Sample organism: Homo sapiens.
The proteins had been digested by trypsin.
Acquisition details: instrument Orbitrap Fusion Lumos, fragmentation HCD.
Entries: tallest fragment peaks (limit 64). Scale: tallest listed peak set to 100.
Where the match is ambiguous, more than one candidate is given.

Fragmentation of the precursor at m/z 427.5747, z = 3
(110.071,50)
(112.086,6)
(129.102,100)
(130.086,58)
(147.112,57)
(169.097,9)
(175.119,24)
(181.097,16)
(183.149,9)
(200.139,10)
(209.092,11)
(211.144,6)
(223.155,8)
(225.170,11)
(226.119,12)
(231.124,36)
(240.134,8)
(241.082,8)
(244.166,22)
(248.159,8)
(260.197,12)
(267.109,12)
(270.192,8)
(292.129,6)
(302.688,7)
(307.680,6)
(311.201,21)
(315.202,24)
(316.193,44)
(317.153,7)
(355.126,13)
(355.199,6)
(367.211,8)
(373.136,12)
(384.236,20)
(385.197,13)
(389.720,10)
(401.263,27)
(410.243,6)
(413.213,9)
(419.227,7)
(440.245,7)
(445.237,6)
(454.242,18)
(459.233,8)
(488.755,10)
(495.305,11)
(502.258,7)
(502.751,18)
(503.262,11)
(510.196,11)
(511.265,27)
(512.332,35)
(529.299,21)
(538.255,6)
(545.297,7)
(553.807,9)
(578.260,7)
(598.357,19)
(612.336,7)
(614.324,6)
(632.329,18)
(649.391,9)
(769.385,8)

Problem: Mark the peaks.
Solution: 147.112: y(1) +K; 260.197: y(2) +L; 632.329: y(5) +EEN; 769.385: y(6) +H; 385.197: y(6)++; 270.192: b(2) +RL; 384.236: b(3) +N; 512.332: b(4) +K; 649.391: b(5) +H; 389.720: b(6)++ +E; 454.242: b(7)++ +E; 511.265: b(8)++ +N; 129.102: y(1)-H2O; 130.086: y(1)-NH3; 553.807: y(9)-H2O++; 367.211: b(3)-NH3; 495.305: b(4)-NH3; 248.159: b(4)-NH3++; 316.193: b(5)-H2O++; 445.237: b(7)-H2O++; 502.258: b(8)-H2O++; 502.751: b(8)-NH3++; 267.109: HE internal; 355.126: EEN-H2O internal; 373.136: EEN internal; 510.196: HEEN internal; 110.071: immonium H; 112.086: immonium R-NH3

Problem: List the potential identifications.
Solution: RLNKHEENLK
Certainty: 0.99

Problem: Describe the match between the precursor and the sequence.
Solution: The theoretical value, m/z 427.5738, yields a relative error of +2.0 ppm.

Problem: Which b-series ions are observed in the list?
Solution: b2, b3, b4, b5, b6, b7 and b8.

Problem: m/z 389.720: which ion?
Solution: It is b(6)++ at m/z 389.720: the first 6 residues (RLNKHE), charge 2+.